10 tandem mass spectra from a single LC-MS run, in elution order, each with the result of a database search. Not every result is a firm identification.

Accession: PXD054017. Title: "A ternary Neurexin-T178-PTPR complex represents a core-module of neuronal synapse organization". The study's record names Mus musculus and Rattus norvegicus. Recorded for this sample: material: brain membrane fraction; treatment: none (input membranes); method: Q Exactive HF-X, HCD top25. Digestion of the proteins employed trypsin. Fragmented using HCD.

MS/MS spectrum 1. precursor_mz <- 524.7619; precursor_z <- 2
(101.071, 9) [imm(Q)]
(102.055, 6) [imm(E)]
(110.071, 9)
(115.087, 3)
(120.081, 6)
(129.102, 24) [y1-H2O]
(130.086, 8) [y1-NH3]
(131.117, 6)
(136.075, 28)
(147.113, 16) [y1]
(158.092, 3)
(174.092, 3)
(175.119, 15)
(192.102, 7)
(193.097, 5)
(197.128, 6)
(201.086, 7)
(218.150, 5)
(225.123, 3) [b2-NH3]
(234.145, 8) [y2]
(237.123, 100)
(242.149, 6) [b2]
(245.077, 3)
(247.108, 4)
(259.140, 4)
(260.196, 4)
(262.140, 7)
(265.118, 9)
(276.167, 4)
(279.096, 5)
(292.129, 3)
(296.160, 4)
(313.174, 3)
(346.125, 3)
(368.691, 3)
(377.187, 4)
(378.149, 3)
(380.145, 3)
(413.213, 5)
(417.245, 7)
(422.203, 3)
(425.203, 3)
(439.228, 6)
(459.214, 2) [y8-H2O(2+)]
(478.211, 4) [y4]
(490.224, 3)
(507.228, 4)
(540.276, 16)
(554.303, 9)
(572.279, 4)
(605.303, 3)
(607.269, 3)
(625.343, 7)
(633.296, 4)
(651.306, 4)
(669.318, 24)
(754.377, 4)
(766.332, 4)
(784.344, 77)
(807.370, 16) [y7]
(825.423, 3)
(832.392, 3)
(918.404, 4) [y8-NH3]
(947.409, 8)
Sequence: IQSLEDESK (confidence 90%)
Explained intensity: 18% | Precursor neutral mass: 1047.509 Da

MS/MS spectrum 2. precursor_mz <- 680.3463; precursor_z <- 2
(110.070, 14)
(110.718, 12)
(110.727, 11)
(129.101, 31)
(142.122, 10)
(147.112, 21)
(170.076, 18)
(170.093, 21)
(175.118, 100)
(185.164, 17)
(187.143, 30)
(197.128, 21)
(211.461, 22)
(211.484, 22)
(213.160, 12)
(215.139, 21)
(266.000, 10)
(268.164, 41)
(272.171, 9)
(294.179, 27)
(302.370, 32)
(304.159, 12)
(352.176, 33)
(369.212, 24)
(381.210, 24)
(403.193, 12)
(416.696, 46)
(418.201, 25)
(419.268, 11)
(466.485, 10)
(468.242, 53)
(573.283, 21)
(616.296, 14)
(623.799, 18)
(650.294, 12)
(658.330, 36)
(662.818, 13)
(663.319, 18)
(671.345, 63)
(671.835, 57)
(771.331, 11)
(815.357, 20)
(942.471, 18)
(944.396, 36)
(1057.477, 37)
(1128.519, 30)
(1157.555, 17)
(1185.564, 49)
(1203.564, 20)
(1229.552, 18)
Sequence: unidentified
Precursor neutral mass: 1358.678 Da

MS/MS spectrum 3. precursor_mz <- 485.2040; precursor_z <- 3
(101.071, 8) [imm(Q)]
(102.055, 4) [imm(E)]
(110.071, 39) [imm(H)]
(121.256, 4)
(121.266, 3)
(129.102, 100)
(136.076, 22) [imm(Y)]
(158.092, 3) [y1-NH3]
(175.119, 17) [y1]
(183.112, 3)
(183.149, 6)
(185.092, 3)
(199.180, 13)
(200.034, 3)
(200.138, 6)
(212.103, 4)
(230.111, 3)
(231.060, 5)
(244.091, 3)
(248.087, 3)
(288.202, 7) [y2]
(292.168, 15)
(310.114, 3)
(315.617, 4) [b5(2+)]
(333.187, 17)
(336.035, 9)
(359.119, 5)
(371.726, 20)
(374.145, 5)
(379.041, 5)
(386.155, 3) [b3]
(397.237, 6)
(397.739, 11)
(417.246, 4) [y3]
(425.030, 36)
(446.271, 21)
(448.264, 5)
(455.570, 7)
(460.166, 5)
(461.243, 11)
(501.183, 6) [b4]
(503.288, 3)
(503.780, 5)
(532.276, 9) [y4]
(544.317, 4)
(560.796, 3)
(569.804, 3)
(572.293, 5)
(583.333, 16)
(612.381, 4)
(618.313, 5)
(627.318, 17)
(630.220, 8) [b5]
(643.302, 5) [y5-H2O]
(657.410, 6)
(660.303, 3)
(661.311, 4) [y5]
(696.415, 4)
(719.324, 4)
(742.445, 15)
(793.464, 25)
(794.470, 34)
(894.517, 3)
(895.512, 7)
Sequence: [Gln->pyro-Glu]-QHHDEYEDEIR (confidence 95%)
Explained intensity: 22% | Precursor neutral mass: 1452.590 Da

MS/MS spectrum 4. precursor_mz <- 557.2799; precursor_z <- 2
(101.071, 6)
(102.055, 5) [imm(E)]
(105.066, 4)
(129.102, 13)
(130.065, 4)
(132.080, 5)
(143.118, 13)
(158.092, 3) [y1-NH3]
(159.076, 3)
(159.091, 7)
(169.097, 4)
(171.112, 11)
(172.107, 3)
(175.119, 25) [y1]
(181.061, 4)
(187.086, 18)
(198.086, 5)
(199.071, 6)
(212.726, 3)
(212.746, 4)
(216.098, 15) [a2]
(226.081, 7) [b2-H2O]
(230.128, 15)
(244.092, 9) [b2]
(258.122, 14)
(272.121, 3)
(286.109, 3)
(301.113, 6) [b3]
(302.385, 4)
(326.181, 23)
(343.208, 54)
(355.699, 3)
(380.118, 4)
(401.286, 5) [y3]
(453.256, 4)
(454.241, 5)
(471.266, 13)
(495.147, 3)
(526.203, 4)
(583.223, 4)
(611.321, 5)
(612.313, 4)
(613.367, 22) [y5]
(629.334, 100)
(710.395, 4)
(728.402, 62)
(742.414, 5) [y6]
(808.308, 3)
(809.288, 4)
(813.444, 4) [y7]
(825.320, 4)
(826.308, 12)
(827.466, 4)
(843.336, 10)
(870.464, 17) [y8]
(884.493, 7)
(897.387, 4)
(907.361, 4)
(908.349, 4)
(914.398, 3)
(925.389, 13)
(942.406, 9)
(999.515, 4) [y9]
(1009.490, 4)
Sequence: NEGAEPDLIR (confidence 95%)
Explained intensity: 19% | Taxon: Mus musculus | Precursor neutral mass: 1112.545 Da

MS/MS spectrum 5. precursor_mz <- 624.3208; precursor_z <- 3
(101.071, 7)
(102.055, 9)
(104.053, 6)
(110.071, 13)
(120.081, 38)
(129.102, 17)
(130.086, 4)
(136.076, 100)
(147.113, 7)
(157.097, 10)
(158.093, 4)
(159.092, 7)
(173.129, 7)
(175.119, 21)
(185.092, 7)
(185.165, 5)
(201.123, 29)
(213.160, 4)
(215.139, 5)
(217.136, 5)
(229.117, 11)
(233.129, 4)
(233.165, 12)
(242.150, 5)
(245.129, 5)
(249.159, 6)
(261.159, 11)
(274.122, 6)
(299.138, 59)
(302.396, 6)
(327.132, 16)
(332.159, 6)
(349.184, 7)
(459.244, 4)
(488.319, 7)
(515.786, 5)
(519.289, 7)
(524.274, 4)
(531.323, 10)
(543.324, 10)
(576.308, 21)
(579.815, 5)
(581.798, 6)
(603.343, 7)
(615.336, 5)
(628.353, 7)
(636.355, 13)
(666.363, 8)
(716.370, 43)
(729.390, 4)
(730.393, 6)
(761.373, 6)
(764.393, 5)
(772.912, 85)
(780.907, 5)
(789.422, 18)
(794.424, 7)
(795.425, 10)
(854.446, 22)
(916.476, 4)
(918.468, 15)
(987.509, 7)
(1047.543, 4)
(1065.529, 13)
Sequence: none found
Precursor neutral mass: 1869.941 Da

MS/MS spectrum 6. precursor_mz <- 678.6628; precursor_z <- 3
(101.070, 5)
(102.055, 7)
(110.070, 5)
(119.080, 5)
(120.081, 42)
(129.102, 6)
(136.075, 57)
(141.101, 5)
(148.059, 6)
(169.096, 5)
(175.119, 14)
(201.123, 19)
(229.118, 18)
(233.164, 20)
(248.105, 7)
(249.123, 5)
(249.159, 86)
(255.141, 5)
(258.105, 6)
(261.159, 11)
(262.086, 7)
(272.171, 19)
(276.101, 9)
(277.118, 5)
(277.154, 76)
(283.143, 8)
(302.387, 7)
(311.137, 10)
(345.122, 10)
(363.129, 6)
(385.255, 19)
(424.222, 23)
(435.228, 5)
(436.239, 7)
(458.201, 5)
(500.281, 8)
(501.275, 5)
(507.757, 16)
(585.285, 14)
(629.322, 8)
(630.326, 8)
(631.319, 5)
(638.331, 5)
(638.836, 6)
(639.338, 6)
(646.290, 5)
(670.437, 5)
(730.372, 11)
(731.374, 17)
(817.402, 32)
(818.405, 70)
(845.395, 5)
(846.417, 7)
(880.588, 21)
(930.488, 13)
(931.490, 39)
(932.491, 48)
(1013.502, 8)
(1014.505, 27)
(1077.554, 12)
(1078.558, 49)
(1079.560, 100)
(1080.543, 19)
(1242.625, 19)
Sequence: none found
Precursor neutral mass: 2032.967 Da
A peptide near this m/z would explain some peaks: IYFLSTEDLPR (2+, m/z 677.36): y1 175.119, y2 272.171, b2 277.154, y3 385.255, b3 424.222, y4 500.281, y5 629.322, y6 730.372, y7 817.402, y8 930.488, y9 1077.554

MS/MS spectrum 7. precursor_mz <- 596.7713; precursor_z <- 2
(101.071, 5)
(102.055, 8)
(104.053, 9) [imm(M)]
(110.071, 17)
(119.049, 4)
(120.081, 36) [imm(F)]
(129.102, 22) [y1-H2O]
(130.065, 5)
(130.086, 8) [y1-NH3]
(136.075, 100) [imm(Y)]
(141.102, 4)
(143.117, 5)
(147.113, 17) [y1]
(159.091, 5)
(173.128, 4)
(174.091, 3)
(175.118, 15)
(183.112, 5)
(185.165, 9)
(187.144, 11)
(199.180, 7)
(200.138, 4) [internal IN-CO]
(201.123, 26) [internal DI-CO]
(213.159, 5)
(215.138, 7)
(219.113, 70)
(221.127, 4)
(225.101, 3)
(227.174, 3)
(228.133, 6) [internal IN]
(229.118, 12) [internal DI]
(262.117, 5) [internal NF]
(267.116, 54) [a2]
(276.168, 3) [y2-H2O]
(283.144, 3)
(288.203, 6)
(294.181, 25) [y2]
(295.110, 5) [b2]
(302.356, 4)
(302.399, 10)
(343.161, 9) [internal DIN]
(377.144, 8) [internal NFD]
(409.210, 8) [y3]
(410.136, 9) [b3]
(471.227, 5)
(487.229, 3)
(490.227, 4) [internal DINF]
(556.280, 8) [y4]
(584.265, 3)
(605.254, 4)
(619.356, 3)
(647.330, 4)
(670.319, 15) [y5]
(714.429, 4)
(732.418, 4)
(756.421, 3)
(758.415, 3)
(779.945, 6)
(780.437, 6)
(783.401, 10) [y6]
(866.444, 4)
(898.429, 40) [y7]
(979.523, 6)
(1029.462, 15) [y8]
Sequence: YMDINFDFK (confidence 98%)
Explained intensity: 62% | Precursor neutral mass: 1191.528 Da

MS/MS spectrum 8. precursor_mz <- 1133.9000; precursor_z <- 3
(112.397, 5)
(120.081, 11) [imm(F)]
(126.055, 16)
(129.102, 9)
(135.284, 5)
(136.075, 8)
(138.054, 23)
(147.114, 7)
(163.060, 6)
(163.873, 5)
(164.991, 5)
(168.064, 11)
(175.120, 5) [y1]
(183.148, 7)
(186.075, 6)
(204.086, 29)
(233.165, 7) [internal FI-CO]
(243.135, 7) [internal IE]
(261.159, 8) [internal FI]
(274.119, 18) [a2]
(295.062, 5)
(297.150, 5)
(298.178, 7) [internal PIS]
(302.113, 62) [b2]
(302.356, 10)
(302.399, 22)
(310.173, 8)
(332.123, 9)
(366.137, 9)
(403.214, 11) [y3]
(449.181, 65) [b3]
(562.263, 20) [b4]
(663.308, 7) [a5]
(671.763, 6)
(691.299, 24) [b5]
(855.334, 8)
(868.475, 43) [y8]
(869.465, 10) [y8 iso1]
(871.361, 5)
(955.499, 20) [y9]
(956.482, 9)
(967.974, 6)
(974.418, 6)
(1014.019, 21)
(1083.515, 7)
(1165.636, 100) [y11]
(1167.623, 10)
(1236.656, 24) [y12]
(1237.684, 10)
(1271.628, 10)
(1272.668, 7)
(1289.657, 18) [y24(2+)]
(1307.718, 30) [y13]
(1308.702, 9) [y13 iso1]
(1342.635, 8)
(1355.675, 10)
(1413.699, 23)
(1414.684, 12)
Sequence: DWFIEMPTESKKDEWGLAAPISPGPLTPMR (confidence 90%)
Explained intensity: 58% | Taxon: Mus musculus | Precursor neutral mass: 3398.678 Da

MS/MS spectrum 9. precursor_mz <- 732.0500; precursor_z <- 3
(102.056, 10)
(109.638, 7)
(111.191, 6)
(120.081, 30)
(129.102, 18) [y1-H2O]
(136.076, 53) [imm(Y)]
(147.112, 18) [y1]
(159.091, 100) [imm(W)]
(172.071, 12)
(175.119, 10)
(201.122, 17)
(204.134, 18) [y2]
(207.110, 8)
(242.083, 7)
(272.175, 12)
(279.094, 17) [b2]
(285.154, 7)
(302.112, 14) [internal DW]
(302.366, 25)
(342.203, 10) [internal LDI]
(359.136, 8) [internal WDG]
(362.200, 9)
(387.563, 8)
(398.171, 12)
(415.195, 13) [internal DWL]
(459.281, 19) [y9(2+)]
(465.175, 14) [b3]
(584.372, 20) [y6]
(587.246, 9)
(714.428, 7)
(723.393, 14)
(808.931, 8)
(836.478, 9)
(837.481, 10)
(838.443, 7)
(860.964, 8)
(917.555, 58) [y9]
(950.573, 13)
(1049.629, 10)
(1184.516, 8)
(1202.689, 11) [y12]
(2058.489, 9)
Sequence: YDWLDIWDGIPHVGPLIGK (confidence 90%)
Explained intensity: 57% | Precursor neutral mass: 2193.128 Da
Another precursor seems to contribute: GNLEVLLFTIQSK (2+, m/z 731.42): b2 172.071, b3 285.154, y3 362.200, y6 723.393, y7 836.478

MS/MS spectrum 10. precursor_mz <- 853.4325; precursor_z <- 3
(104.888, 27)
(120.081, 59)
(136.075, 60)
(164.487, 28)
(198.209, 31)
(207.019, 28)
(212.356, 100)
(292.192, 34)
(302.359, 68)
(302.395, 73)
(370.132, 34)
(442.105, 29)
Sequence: NPDPPSSGRIHSSSLLSSRAEAHR (confidence 60%)
Precursor neutral mass: 2557.276 Da